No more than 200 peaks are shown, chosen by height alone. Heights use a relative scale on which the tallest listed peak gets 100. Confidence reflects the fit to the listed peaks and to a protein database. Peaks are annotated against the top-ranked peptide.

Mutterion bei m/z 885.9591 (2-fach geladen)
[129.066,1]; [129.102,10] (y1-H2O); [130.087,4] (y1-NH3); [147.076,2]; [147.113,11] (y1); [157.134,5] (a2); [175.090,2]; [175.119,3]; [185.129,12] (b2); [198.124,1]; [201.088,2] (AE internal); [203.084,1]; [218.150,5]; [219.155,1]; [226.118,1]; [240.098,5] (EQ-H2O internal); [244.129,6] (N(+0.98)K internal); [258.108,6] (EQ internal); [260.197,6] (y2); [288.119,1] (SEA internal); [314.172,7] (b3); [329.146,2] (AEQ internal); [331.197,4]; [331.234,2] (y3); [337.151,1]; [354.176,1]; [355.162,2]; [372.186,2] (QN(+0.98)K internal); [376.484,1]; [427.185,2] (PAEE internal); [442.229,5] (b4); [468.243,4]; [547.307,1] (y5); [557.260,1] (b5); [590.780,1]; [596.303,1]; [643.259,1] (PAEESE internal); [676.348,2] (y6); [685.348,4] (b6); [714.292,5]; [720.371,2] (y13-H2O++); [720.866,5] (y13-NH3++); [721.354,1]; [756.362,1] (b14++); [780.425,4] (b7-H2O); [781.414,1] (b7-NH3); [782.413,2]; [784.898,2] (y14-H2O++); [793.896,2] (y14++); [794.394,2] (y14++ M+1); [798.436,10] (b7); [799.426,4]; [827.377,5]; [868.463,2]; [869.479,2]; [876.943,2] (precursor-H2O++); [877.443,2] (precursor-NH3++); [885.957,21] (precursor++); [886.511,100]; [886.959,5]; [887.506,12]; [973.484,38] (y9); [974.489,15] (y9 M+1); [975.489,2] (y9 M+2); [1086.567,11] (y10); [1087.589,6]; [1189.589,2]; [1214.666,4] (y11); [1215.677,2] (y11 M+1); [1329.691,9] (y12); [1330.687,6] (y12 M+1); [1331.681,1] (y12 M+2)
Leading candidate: LAEQN(+0.98)KIPAEESEAIK (high, 99%)
Molecular formula: C76H127N19O29 | Precursor error: -0.6 ppm | Cleavages seen: 11 of 15 | From protein: oxoglutarate dehydrogenase (succinyl-transferring) (sucA, Q1CZK3) | Protein positions: 507-522 | Measured neutral mass: 1769.904 Da

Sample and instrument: Sample organism: Myxococcus xanthus DK 1622. Experimental condition: strain: DK1622 derivative. enzyme=trypsin. These spectra were measured on Q Exactive.